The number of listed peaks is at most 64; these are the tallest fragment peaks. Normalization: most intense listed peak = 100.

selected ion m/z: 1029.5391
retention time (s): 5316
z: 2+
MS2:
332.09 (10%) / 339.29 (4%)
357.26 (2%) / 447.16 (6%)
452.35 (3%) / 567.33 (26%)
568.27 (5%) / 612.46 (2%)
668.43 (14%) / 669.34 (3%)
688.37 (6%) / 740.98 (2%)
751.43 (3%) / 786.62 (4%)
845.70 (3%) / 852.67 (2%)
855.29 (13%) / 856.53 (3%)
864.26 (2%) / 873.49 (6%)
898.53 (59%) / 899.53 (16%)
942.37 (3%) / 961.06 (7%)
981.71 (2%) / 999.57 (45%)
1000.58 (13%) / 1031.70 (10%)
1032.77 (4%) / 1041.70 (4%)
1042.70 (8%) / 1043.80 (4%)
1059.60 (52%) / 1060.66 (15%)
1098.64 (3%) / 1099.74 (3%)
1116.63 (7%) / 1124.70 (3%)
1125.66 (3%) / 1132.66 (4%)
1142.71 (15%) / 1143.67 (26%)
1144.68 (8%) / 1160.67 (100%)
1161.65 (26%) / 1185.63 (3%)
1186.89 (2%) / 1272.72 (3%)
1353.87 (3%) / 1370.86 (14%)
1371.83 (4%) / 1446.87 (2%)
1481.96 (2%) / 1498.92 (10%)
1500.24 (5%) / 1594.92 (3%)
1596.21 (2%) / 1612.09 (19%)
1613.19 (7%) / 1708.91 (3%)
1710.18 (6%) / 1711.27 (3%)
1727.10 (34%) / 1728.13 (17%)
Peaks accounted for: 332.09 (y3+); 447.16 (y4+); 612.46 (b5+); 688.37 (y6+); 786.62 (b7+); 845.70 (a8+); 873.49 (b8+); 898.53 (y8+); 899.53 (y8+ iso1); 981.71 (y9-H2O+); 999.57 (y9+); 1000.58 (y9+ iso1); 1031.70 (a10+); 1041.70 (b10-H2O+); 1042.70 (b10-NH3+); 1043.80 (b10-NH3+ iso1); 1059.60 (b10+); 1060.66 (b10+ iso1); 1098.64 (y10+); 1132.66 (a11+); 1142.71 (b11-H2O+); 1143.67 (b11-NH3+); 1144.68 (b11-NH3+ iso1); 1160.67 (b11+); 1161.65 (b11+ iso1); 1185.63 (y11+); 1272.72 (y12+); 1353.87 (b13-NH3+); 1370.86 (b13+); 1371.83 (b13+ iso1); 1446.87 (y14+); 1481.96 (b14-NH3+); 1498.92 (b14+); 1594.92 (b15-NH3+); 1612.09 (b15+); 1613.19 (b15+ iso1); 1708.91 (b16-H2O+); 1727.10 (b16+); 1728.13 (b16+ iso1)
Proposed peptide: QTIIRSSSSVTPLQLDPSE 0.99
Formula: C87H148N24O33; Theoretical neutral mass: 2057.0641 Da; Explained intensity: 81%; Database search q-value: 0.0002; Neutral mass: 2057.064 Da; Residues whose order the peaks leave open: Q1-R5, P12-L13, P17-E19

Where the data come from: Derived from Schizosaccharomyces pombe OY26. Sample conditions: strain: oy26; material: whole cell lysate; extract: in-gel digest with GluC. Cleavage enzyme: Glu-C. MS2 spectra: CID, acquired on LTQ Orbitrap Elite. Fragment tolerance: 0.5 m/z.